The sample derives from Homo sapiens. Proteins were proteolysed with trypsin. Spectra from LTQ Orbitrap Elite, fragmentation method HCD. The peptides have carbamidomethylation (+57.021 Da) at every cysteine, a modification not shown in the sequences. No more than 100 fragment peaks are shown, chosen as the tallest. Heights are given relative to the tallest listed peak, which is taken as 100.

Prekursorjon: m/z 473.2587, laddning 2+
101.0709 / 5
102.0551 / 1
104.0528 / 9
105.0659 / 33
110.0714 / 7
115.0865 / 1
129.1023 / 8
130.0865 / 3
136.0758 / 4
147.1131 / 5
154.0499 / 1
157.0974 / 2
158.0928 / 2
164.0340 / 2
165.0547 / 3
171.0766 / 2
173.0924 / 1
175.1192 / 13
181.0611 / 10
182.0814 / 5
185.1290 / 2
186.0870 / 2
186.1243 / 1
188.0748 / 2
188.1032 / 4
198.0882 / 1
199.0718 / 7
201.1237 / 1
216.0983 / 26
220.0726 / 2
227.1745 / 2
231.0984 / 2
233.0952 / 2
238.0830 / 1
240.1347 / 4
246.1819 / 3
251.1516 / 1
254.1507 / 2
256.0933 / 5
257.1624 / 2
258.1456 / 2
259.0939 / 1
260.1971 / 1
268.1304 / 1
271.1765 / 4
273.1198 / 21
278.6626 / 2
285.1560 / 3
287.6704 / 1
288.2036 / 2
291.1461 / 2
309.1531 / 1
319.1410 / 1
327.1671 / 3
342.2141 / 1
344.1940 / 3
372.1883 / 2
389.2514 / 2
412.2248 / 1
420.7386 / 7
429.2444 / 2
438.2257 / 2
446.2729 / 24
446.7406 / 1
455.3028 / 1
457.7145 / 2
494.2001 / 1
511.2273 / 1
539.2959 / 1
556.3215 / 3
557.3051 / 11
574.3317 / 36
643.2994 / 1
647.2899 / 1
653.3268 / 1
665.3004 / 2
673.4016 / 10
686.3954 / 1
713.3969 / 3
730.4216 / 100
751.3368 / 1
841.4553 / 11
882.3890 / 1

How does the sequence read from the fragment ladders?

The precursor is at m/z 473.2587, its charge is 2+, and its neutral mass is 944.503 Da.

Stepping through the y ions from the C-terminus, beginning from water plus a proton (19.018):
y1 175.1192: +156.1014 = R
y2 288.2036: +113.0844 = L/I
y3 389.2514: +101.0478 = T
y4 446.2729: +57.0215 = G
y5 574.3317: +128.0588 = Q
y6 673.4016: +99.0699 = V
y7 730.4216: +57.0200 = G
Delta (MH+ - last y): 215.09 = possibly N + T, or Q + S (order not shown)

b series, read from the N-terminus, starting from a proton (1.007):
b2 216.0983: +215.0910 = possibly N + T, or Q + S (order not shown)
b3 273.1198: +57.0215 = G
b4 372.1883: +99.0685 = V

Result: [215.0910]GVQGTLR, incomplete where a mass is shown. Mass does not tell L from I, so L stands for either.

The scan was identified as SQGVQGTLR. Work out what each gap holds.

215.0910: SQ, 215.091 by calculation
Peptide mass: 944.504 Da (calculated).

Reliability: confident, 99%
Assigned peaks: 730.4216 (y7) | 574.3317 (y5) | 216.0983 (b2) | 446.2729 (y4) | 273.1198 (b3) | 175.1192 (y1) | 841.4553 (y8-NH3) | 557.3051 (y5-NH3) | 673.4016 (y6) | 129.1023 (int. GV-CO) | 420.7386 (y8-H2O(2+)) | 199.0718 (b2-NH3) | 101.0709 (Q immonium) | 256.0933 (b3-NH3) | 188.1032 (a2) | 271.1765 (y2-NH3) | 713.3969 (y7-NH3) | 285.1560 (int. QGV) | 344.1940 (a4) | 556.3215 (y5-H2O) | 288.2036 (y2) | 389.2514 (y3) | 429.2444 (y4-NH3) | 278.6626 (y5-H2O(2+)) | 186.0870 (int. QG) | 158.0928 (y1-NH3) | 372.1883 (b4) | 157.0974 (int. GV) | 198.0882 (b2-H2O) | 287.6704 (y5(2+))